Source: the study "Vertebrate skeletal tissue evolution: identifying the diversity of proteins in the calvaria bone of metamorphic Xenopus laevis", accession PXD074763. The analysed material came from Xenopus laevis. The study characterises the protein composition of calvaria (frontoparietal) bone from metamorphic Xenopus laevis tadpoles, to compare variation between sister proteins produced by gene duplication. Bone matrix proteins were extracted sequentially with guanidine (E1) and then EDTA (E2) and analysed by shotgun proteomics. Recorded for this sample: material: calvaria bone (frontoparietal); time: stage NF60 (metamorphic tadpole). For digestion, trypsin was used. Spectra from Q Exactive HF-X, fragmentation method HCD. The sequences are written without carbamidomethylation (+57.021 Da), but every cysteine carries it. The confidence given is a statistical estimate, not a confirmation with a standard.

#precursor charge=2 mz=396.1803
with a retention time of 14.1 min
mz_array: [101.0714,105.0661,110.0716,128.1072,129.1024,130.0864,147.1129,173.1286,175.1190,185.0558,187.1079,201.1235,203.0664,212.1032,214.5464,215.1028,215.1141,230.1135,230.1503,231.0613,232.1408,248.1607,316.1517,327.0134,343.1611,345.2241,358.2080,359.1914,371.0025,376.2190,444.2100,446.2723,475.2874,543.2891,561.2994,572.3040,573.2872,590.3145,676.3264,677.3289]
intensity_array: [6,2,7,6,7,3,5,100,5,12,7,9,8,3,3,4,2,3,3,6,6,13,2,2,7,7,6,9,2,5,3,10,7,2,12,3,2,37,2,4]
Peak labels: 175.1190: y1 | 232.1408: y2 | 345.2241: y3 | 446.2723: y4 | 561.2994: y5 | 676.3264: y6 | 231.0613: b2 | 215.1141: y2-17 | 543.2891: y5-18 | 203.0664: a2
Hits:
* DDDTLGR - 99%
Calculated monoisotopic mass: 790.3457 Da | Explained intensity: 18% | Bonds covered: 6 of 6 | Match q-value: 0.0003 | Source protein: Complement C3 (c3.L, A0A1L8H349) | Residues the ladder does not order: none